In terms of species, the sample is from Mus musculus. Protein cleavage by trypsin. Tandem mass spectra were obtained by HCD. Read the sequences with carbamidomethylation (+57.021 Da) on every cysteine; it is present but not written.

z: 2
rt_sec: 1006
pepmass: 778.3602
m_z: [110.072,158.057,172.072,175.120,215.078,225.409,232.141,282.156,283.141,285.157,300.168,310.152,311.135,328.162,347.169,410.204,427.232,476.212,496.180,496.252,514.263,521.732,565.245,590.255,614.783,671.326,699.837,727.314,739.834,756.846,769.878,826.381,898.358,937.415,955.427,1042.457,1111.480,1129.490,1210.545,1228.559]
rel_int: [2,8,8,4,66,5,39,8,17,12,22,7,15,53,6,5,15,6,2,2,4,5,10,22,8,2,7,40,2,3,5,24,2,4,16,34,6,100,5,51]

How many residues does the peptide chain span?
14 amino acid residues.

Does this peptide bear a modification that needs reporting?
Yes, the peptide carries carbamylation on the N-terminus.

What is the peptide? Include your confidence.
{"[+43.0058]-NGLVSSEVHNEDGR": "85%"}

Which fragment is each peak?
imm H 110.072
b1 158.057
y1 175.120
b2 215.078
y2 232.141
a3 300.168
b3-H2O 310.152
b3-NH3 311.135
b3 328.162
y3 347.169
b4-NH3 410.204
b4 427.232
y4 476.212
internal HNED 496.180
b5-H2O 496.252
b5 514.263
y9++ 521.732
y10++ 565.245
y5 590.255
y11++ 614.783
y12++ 671.326
y13++ 699.837
y6 727.314
y7 826.381
y8-H2O 937.415
y8 955.427
y9 1042.457
y10-H2O 1111.480
y10 1129.490
y11-H2O 1210.545
y11 1228.559